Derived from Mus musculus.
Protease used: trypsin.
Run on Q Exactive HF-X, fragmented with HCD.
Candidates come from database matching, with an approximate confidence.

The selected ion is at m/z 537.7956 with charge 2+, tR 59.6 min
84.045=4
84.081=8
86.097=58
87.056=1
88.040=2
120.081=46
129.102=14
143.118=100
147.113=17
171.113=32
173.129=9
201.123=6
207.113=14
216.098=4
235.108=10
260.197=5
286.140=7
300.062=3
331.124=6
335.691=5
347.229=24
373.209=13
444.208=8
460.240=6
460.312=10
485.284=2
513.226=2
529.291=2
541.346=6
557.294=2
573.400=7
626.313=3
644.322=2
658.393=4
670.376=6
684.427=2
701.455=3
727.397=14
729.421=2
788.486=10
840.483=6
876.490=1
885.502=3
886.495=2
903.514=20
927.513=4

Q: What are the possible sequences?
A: FSLGPLSPEK (confidence 0.99)

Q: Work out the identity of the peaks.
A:
84.045  imm(E-H2O)
84.081  imm(K-NH3)
86.097  imm(L/I)
120.081  imm(F)
129.102  y1-H2O
147.113  y1
207.113  a2
235.108  b2
335.691  y6++
373.209  y3
460.240  y4
670.376  y6
727.397  y7
840.483  y8
927.513  y9

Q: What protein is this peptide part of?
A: Proline/serine-rich coiled-coil protein 1 (Psrc1, Q9D0P7), residues 64 to 73.

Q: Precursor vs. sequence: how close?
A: Since the calculated m/z is 537.7951, the error works out to +0.9 ppm.

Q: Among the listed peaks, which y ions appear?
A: y1, y3, y4, y6, y7, y8 and y9.